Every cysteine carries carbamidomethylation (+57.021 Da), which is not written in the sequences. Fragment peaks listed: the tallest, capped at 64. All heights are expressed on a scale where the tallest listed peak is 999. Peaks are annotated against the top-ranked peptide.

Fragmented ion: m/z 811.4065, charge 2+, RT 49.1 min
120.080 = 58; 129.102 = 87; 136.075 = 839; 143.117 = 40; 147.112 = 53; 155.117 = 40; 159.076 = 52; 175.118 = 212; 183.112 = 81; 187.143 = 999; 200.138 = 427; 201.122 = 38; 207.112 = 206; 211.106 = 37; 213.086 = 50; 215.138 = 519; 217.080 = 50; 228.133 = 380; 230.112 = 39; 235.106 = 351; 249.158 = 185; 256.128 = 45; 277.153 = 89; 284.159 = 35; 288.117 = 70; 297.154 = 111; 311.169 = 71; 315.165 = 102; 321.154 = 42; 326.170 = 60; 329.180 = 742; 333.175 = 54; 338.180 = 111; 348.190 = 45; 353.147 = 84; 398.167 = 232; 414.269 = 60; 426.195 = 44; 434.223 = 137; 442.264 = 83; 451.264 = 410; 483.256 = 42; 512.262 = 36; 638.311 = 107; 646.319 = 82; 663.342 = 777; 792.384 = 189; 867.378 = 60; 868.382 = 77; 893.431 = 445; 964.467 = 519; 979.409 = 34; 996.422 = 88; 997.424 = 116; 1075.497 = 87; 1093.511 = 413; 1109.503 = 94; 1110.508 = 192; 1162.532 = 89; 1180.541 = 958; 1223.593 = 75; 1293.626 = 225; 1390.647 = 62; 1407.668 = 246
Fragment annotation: y1 at 175.118; y2 at 338.180; y3 at 451.264; y5 at 663.342; y6 at 792.384; y7 at 893.431; y8 at 964.467; y9 at 1093.511; y10 at 1180.541; y11 at 1293.626; y12 at 1407.668; b2 at 215.138; b3 at 329.180; b4 at 442.264; y2-NH3 at 321.154; y5-NH3 at 646.319; y9-H2O at 1075.497; y10-H2O at 1162.532; y11-H2O^2 at 638.311; y12-NH3 at 1390.647; b3-H2O at 311.169; a2 at 187.143; a4 at 414.269; int(LS-H2O) at 183.112; int(IN-CO) at 200.138; int(LS) at 201.122; int(PD) at 213.086; int(SE) at 217.080; int(IN) at 228.133; int(IY-CO) at 249.158; int(IY) at 277.153; int(SEA) at 288.117; int(NLS-H2O) at 297.154; int(NLS) at 315.165; int(PDI) at 326.170; imm Y at 136.075
Interpretation: TINLSEATEPDIYR (99%)
Calculated mass: 1620.7995 Da
Precursor mass error: -0.7 ppm
Cleavages seen: 11 of 13
Source protein: phosphoenolpyruvate carboxykinase (ATP) (ptpepck, F1SXA3)
Protein positions: 359-372
Taxon: Phaeodactylum tricornutum
Precursor neutral mass: 1620.798 Da

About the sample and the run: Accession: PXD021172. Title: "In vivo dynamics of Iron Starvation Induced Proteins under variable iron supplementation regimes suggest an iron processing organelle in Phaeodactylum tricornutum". The sample under study is from Phaeodactylum tricornutum. Conditions of this sample: material: cells. Proteins were digested with trypsin. The measurements were made on Q Exactive Plus.